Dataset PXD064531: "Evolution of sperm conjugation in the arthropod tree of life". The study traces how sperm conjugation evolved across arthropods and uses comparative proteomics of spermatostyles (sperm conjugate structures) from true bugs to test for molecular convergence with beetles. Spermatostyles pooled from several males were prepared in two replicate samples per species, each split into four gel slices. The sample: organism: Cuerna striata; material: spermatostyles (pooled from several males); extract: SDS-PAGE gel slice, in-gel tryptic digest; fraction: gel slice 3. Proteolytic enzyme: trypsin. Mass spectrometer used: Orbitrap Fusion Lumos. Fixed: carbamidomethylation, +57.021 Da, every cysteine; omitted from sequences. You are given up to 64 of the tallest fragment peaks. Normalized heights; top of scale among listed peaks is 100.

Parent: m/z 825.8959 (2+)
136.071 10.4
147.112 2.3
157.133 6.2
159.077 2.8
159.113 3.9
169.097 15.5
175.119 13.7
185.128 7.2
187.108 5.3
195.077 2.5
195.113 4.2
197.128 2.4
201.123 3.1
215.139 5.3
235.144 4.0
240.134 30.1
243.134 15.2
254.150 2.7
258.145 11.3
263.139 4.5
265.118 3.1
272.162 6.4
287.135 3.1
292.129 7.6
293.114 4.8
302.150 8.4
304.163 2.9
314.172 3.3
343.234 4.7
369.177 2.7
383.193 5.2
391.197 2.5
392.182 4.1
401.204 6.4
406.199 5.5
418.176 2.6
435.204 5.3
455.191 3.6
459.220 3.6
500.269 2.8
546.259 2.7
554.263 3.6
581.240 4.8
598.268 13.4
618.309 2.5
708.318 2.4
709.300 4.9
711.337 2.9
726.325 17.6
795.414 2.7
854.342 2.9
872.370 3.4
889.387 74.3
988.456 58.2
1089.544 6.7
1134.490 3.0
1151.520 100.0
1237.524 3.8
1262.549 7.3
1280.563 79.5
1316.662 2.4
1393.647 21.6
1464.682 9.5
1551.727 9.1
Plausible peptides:
#1 VSALEYVYQYMER (prob. 99%)
Molecular formula: C75H111N17O23S
Precursor mass error: +0.8 ppm
Stretches of unproven order: none
Annotation: [(157.133, "internal-AL-CO"), (159.077, "internal-SA"), (159.113, "a2"), (169.097, "b2-H2O"), (175.119, "y1"), (185.128, "internal-AL"), (187.108, "b2"), (215.139, "internal-LE-CO"), (235.144, "internal-YV-CO"), (240.134, "b3-H2O"), (243.134, "internal-LE"), (254.150, "internal-SAL-H2O"), (258.145, "b3"), (263.139, "internal-YV"), (265.118, "internal-EY-CO"), (272.162, "internal-SAL"), (287.135, "y2-NH3"), (292.129, "internal-YQ"), (293.114, "internal-EY"), (304.163, "y2"), (314.172, "internal-ALE"), (391.197, "internal-VYQ"), (392.182, "internal-EYV"), (401.204, "internal-SALE"), (406.199, "internal-LEY"), (418.176, "y3-NH3"), (435.204, "y3"), (455.191, "internal-YQY"), (500.269, "b5"), (554.263, "internal-YVYQ"), (581.240, "y4-NH3"), (598.268, "y4"), (708.318, "y5-H2O"), (709.300, "y5-NH3"), (726.325, "y5"), (872.370, "y6-NH3"), (889.387, "y6"), (988.456, "y7"), (1134.490, "y8-NH3"), (1151.520, "y8"), (1262.549, "y9-H2O"), (1280.563, "y9"), (1393.647, "y10"), (1464.682, "y11"), (1551.727, "y12")]